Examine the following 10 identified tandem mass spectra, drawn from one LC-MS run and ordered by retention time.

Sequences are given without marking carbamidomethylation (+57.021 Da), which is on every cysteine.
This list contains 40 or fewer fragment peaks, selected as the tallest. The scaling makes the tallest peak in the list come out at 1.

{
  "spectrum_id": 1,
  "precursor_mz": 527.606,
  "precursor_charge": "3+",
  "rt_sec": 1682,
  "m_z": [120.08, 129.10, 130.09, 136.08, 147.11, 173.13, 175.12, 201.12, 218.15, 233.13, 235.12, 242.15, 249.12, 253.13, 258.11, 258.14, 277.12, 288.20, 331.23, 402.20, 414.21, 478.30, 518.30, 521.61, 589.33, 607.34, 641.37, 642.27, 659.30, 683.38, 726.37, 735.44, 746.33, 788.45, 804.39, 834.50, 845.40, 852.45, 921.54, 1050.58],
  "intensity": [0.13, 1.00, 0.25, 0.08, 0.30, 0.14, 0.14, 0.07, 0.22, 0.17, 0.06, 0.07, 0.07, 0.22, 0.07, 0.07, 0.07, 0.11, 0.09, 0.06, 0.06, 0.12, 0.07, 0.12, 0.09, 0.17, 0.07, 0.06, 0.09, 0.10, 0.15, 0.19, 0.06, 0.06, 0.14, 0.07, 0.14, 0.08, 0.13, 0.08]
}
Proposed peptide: KGSEQESVKEFLAK isolated at M+1
Chance of being right: 0.90
Monoisotopic mass: 1578.8253 Da
Identified fragments: 129.10 [y1-H2O]; 147.11 [y1]; 130.09 [y1-NH3]; 218.15 [y2]; 735.44 [y6]; 607.34 [y5]; 726.37 [y13^2]; 845.40 [b8]; 120.08 [imm(F)]; 921.54 [y8]; 521.61 [parent-NH3^3]; 478.30 [y4]; 589.33 [y5-H2O]; 659.30 [b6]; 331.23 [y3]; 1050.58 [y9]; 258.11 [internal EQ]; 834.50 [y7]; 201.12 [y2-NH3]; 249.12 [internal EF-CO]; 277.12 [internal EF]; 518.30 [internal KEFL]; 258.14 [internal KE]; 746.33 [b7]; 402.20 [b4]; 642.27 [b6-NH3]

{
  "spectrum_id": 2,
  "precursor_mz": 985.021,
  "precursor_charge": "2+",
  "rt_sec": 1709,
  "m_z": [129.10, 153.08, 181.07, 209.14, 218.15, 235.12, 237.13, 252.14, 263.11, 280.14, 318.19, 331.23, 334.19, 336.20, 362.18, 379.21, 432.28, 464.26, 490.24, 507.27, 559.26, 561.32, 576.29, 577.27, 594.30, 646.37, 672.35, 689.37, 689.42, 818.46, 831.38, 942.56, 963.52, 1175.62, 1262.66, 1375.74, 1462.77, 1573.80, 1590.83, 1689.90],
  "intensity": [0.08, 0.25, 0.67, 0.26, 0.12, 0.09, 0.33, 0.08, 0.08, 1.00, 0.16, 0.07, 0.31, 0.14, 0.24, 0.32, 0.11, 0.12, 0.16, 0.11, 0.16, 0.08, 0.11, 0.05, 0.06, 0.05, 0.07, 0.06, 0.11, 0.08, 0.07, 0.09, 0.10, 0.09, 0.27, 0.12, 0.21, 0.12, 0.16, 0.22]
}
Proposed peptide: (carb)-HVVQSISTQQEKETIAK
Chance of being right: 0.99
Monoisotopic mass: 1968.0276 Da
Identified fragments: 280.14 [b2]; 181.07 [b1]; 379.21 [b3]; 1262.66 [y11]; 153.08 [a1]; 1689.90 [y15]; 1462.77 [y13]; 1590.83 [y14]; 490.24 [b4-NH3]; 1573.80 [y14-NH3]; 1375.74 [y12]; 218.15 [y2]; 689.42 [y6]; 432.28 [y4]; 507.27 [b4]; 576.29 [b10^2]; 1175.62 [y10]; 252.14 [a2]; 561.32 [y5]; 818.46 [y7]; 129.10 [y1-H2O]; 331.23 [y3]; 689.37 [b6-H2O]; 594.30 [b5]; 577.27 [b5-NH3]

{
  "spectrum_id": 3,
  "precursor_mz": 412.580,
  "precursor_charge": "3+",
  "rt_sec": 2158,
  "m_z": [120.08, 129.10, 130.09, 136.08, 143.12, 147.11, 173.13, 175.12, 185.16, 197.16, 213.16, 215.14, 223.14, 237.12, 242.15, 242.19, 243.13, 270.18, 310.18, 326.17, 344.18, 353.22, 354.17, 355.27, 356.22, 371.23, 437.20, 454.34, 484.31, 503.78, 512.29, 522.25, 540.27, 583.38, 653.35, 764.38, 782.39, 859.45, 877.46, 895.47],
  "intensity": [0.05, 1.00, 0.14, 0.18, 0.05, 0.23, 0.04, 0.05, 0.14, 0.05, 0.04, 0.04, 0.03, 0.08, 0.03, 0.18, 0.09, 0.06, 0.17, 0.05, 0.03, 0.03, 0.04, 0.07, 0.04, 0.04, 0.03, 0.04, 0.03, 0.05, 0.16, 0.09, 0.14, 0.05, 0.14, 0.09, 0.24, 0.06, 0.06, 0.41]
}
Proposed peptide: VLKIELETYK
Chance of being right: 0.99
Monoisotopic mass: 1234.7173 Da
Identified fragments: 129.10 [y1-H2O]; 895.47 [y7]; 782.39 [y6]; 147.11 [y1]; 136.08 [imm(Y)]; 242.19 [internal LK]; 310.18 [y2]; 512.29 [y8^2]; 185.16 [a2]; 540.27 [y4]; 130.09 [y1-NH3]; 653.35 [y5]; 522.25 [y4-H2O]; 243.13 [internal IE]; 764.38 [y6-H2O]; 355.27 [internal LKI]; 877.46 [y7-H2O]; 326.17 [internal LET-H2O]; 503.78 [y8-NH3^2]; 583.38 [b5]; 215.14 [internal IE-CO]; 356.22 [internal IEL]; 213.16 [b2]; 371.23 [internal KIE]; 454.34 [b4]; 344.18 [internal LET]; 353.22 [internal KIE-H2O]; 484.31 [internal LKIE]

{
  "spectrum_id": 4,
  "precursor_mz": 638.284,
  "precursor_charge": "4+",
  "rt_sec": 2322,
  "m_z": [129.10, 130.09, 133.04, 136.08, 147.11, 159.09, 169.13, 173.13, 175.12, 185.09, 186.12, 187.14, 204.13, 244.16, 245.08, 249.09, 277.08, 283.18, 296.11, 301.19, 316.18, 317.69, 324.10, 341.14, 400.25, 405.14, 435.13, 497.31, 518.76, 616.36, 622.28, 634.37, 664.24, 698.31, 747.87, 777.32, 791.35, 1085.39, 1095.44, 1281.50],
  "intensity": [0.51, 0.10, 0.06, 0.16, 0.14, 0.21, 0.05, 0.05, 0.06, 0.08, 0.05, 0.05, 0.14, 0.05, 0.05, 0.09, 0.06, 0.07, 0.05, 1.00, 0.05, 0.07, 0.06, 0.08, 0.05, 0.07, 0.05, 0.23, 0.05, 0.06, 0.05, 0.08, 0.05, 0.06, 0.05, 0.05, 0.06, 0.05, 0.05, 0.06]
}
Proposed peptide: M(ox)EQCYLKWDEDECIHPVPGK
Chance of being right: 0.99
Monoisotopic mass: 2549.1025 Da
Identified fragments: 301.19 [y3]; 129.10 [y1-H2O]; 497.31 [y5]; 159.09 [imm(W)]; 136.08 [imm(Y)]; 204.13 [y2]; 147.11 [y1]; 130.09 [y1-NH3]; 249.09 [a2]; 634.37 [y6]; 341.14 [b3-CH4SO]; 317.69 [y6^2]; 283.18 [y3-H2O]; 405.14 [b3]; 133.04 [imm(C(cam))]; 324.10 [internal CY]; 791.35 [y13^2]; 698.31 [y12^2]; 277.08 [b2]; 245.08 [internal DE]; 777.32 [b6-CH4SO]; 400.25 [y4]; 296.11 [internal CY-CO]; 186.12 [y2-H2O]; 622.28 [parent-CH4SO^4]; 518.76 [y9^2]; 664.24 [b5-CH4SO]

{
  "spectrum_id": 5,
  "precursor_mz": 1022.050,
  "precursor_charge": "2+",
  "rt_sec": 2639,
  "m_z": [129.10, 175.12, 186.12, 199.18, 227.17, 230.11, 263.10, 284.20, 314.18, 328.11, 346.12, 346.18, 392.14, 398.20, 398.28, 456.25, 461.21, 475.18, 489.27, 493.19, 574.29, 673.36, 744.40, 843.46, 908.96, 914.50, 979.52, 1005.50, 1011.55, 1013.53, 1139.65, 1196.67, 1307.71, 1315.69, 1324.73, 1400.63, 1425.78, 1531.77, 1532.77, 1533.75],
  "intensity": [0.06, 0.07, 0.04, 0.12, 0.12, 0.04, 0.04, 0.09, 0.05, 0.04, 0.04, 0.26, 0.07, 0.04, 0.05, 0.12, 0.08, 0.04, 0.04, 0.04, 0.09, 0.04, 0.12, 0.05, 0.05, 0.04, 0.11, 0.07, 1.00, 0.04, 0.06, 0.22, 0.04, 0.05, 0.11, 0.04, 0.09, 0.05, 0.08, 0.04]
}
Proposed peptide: LLFDETQGKPAVAVIDNGR
Chance of being right: 0.99
Monoisotopic mass: 2042.0797 Da
Identified fragments: 1011.55 [y10]; 346.18 [y3]; 1196.67 [y12]; 227.17 [b2]; 199.18 [a2]; 744.40 [y7]; 1324.73 [y13]; 574.29 [y5]; 284.20 [internal AVI]; 1425.78 [y14]; 461.21 [y4]; 392.14 [internal FDE]; 175.12 [y1]; 1139.65 [y11]; 843.46 [y8]; 908.96 [y17^2]; 314.18 [internal QGK]; 1307.71 [y13-NH3]; 914.50 [y9]; 263.10 [internal FD]; 230.11 [internal TQ]; 673.36 [y6]; 328.11 [internal DET-H2O]; 186.12 [internal GK]; 346.12 [internal DET]; 1013.53 [parent-NH3^2]; 489.27 [b4]; 493.19 [internal FDET]

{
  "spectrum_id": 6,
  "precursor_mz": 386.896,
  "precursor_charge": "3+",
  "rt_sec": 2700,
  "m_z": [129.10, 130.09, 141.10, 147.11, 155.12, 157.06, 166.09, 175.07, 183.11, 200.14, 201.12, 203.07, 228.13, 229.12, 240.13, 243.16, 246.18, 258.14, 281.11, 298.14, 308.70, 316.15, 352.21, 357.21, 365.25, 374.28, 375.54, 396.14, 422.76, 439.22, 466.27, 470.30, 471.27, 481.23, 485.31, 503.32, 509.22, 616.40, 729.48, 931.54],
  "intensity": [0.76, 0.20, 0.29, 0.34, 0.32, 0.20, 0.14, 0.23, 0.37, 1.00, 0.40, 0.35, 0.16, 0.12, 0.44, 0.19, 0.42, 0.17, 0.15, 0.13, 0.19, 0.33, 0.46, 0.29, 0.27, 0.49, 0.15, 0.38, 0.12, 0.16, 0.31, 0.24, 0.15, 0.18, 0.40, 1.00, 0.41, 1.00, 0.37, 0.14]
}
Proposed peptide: NLSDLLEKVK
Chance of being right: 0.99
Monoisotopic mass: 1157.6656 Da
Identified fragments: 616.40 [y5]; 200.14 [a2]; 503.32 [y4]; 129.10 [y1-H2O]; 374.28 [y3]; 240.13 [internal EK-H2O]; 246.18 [y2]; 201.12 [internal LS]; 485.31 [y4-H2O]; 183.11 [internal LS-H2O]; 729.48 [y6]; 203.07 [internal SD]; 147.11 [y1]; 316.15 [internal LSD]; 466.27 [y8^2]; 357.21 [internal EKV]; 365.25 [y6^2]; 470.30 [internal LEKV]; 175.07 [internal SD-CO]; 130.09 [y1-NH3]; 243.16 [y4-H2O^2]; 308.70 [y5^2]; 258.14 [internal EK]; 228.13 [b2]; 931.54 [y8]; 298.14 [b3-NH3]; 229.12 [internal DL]; 422.76 [y7^2]

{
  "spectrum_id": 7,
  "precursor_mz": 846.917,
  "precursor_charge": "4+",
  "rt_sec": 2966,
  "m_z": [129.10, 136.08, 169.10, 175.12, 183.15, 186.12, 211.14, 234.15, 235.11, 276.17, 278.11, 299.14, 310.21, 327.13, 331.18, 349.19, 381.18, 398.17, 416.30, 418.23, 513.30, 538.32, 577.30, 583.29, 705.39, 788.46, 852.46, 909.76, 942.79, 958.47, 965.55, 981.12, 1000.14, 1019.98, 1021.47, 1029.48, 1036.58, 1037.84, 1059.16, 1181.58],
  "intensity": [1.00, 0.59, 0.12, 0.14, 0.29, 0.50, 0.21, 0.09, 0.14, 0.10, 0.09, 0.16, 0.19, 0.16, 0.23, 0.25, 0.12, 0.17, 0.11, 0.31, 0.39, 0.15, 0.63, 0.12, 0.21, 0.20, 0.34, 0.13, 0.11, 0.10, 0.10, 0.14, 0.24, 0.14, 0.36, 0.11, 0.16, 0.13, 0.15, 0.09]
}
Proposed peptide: GKYYAVNYPLRDGIDDESYEAIFKPVM(ox)SK
Chance of being right: 0.90
Monoisotopic mass: 3383.6384 Da
Identified fragments: 129.10 [y1-H2O]; 577.30 [y5]; 136.08 [imm(Y)]; 186.12 [b2]; 513.30 [y5-CH4SO]; 1021.47 [y18-H2O^2]; 852.46 [y7]; 183.15 [internal PL-CO]; 349.19 [b3]; 331.18 [b3-H2O]; 211.14 [internal PL]; 705.39 [y6]; 788.46 [y7-CH4SO]; 398.17 [internal YYA]; 299.14 [internal YY-CO]; 1036.58 [y9]; 327.13 [internal YY]; 235.11 [internal YA]; 1019.98 [b18-H2O^2]; 381.18 [y3]; 169.10 [b2-NH3]; 583.29 [b5]; 965.55 [y8]; 958.47 [y25^3]; 276.17 [internal FK]; 234.15 [y2]; 278.11 [internal NY]

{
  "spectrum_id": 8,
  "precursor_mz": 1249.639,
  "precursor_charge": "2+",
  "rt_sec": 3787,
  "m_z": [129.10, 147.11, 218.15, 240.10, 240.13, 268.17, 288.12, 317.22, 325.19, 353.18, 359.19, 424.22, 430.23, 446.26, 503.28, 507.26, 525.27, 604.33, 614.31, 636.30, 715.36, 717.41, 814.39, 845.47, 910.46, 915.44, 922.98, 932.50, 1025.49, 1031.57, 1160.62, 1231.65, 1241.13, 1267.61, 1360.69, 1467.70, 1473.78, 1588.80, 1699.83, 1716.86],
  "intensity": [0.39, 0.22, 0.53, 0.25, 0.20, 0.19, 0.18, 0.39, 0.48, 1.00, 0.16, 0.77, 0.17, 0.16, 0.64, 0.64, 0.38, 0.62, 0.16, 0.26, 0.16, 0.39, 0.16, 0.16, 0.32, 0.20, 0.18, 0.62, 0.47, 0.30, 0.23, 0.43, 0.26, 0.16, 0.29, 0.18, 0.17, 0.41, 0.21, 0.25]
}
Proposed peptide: (pyro)-QQIATEKQDLEAEVSQLTGEVAK
Chance of being right: 0.99
Monoisotopic mass: 2497.2548 Da
Identified fragments: 353.18 [b3]; 424.22 [b4]; 507.26 [b5-H2O]; 503.28 [y5]; 604.33 [y6]; 932.50 [y9]; 218.15 [y2]; 325.19 [a3]; 1025.49 [b9]; 1231.65 [y12]; 1588.80 [y15]; 717.41 [y7]; 129.10 [y1-H2O]; 317.22 [y3]; 525.27 [b5]; 910.46 [b8]; 1031.57 [y10]; 1360.69 [y13]; 636.30 [b6-H2O]; 1241.13 [parent-NH3^2]; 1716.86 [y16]; 240.10 [b2]; 1160.62 [y11]; 147.11 [y1]; 1699.83 [y16-NH3]; 288.12 [internal TGE]; 1467.70 [b13]; 922.98 [y17^2]; 1473.78 [y14]; 430.23 [internal ATEK]; 845.47 [y8]; 446.26 [y4]; 359.19 [internal TEK]; 1267.61 [b11]

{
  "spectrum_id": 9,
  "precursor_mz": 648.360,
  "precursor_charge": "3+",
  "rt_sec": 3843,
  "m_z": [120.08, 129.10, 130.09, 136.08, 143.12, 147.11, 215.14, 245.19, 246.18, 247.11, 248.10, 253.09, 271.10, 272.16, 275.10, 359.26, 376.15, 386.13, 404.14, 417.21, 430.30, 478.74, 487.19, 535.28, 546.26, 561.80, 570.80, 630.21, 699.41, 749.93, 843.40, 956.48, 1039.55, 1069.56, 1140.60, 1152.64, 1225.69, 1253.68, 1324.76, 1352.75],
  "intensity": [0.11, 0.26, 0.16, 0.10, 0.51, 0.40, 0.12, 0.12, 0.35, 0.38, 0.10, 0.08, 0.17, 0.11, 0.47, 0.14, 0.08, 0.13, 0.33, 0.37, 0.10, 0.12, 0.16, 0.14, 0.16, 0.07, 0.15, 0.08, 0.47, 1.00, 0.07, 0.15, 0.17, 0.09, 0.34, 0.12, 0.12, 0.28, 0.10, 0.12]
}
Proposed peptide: (pyro)-QYGITGENVRGELLALVK
Chance of being right: 0.90
Monoisotopic mass: 1942.0524 Da
Identified fragments: 749.93 [y14^2]; 699.41 [y13^2]; 275.10 [b2]; 147.11 [y1]; 247.11 [a2]; 246.18 [y2]; 129.10 [y1-H2O]; 130.09 [y1-NH3]; 546.26 [b5]; 359.26 [y3]; 215.14 [internal IT]; 272.16 [internal GIT]; 136.08 [imm(Y)]; 430.30 [y4]

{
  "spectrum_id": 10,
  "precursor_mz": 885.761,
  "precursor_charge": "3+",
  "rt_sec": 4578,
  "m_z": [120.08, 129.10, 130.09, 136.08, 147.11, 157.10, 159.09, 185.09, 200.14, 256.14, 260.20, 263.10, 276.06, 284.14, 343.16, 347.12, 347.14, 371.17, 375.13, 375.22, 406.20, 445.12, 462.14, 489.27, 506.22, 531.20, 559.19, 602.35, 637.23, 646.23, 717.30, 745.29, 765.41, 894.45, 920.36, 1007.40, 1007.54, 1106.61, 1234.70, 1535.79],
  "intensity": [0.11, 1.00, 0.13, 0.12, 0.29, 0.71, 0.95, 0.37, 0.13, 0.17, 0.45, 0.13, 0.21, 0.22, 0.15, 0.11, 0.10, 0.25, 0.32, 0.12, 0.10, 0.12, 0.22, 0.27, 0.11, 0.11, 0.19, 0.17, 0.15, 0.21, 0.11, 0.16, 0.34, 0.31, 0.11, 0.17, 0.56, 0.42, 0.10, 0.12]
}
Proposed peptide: SPWCDVFDIDDAKVLEYLNDLK
Chance of being right: 0.99
Monoisotopic mass: 2654.2574 Da
Identified fragments: 129.10 [y1-H2O]; 159.09 [imm(W)]; 157.10 [a2]; 1007.54 [y8]; 260.20 [y2]; 1106.61 [y9]; 185.09 [b2]; 765.41 [y6]; 375.13 [internal CDV]; 894.45 [y7]; 147.11 [y1]; 489.27 [y4]; 371.17 [b3]; 284.14 [internal PW]; 462.14 [internal WCD]; 646.23 [b5]; 276.06 [internal CD]; 559.19 [internal PWCD]; 602.35 [y5]; 1007.40 [b8]; 256.14 [internal PW-CO]; 745.29 [b6]; 343.16 [internal LND]; 263.10 [internal FD]; 130.09 [y1-NH3]; 200.14 [internal AK]; 375.22 [y3]; 1535.79 [y13]; 136.08 [imm(Y)]; 717.30 [a6]; 120.08 [imm(F)]; 506.22 [internal YLND]; 347.12 [internal WC]; 531.20 [b4]; 1234.70 [y10]; 406.20 [internal LEY]

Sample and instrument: Derived from Homo sapiens. The sample: clinical group: histologically normal; time: fetal; material: testis; extract: basic reversed-phase peptide fractionation; method: basic reversed-phase fractionation, LTQ Orbitrap Elite; fraction: 25. Proteolysis: trypsin. Ion dissociation was performed by HCD.